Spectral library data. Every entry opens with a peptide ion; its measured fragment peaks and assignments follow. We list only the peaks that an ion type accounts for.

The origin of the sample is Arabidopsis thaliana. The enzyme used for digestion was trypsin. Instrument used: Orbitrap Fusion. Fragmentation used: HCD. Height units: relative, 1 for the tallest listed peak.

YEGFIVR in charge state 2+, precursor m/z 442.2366
	84.045 [0.04] = immonium E-18
	86.096 [0.18] = immonium L/I
	120.080 [0.04] = immonium F
	136.076 [1.00] = immonium Y
	175.119 [0.13] = y1
	257.161 [0.09] = y2-17
	265.119 [0.32] = a2
	274.187 [0.07] = y2
	293.112 [0.08] = b2
	318.180 [0.06] = int. GFI
	387.271 [0.07] = y3
	534.340 [0.05] = y4
	591.362 [0.75] = y5
	720.404 [0.22] = y6
ID confidence: very strong, 99%